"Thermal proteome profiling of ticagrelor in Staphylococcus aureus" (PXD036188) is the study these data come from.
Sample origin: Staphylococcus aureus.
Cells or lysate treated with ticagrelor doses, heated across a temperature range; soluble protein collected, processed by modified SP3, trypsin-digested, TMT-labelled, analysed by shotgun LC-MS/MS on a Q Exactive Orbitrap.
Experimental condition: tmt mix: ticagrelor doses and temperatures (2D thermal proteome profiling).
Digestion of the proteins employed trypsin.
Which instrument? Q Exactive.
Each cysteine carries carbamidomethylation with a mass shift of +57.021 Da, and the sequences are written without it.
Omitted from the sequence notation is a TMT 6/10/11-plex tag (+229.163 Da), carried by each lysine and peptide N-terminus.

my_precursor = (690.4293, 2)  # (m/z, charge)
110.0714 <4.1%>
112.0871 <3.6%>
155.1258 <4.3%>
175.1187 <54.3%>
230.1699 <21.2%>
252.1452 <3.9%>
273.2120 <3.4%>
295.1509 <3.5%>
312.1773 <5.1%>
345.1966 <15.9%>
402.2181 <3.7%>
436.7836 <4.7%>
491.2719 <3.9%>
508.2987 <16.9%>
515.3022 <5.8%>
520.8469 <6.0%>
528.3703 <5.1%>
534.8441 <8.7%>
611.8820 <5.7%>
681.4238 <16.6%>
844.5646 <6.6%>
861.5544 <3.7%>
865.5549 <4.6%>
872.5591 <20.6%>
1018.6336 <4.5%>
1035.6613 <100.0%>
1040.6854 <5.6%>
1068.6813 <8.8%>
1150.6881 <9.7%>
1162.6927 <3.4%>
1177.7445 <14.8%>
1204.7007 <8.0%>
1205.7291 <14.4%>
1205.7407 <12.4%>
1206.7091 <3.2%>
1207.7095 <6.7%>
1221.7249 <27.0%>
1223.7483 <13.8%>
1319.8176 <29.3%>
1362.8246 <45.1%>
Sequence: DGLKPVHR (0.99)
PTMs: only the fixed ones | Precursor error: -0.7 ppm | Matched intensity: 65% | Bonds covered: 6 of 7 | Measured neutral mass: 1378.844 Da
Ion assignments:
- 1035.66: y7
- 175.12: y1
- 230.17: whole tag
- 872.56: b4
- 508.30: y4
- 681.42: precursor-H2O++
- 345.20: b1
- 1177.74: a7
- 1205.74: b7
- 1068.68: b6
- 534.84: b6++
- 844.56: a4
- 515.30: b3
- 1040.69: a6
- 528.37: int. GLK
- 312.18: y2
- 436.78: b4++
- 865.55: y5
- 1018.63: y7-NH3
- 110.07: imm H
- 491.27: y4-NH3
- 402.22: b2
- 112.09: imm R-NH3
- 295.15: y2-NH3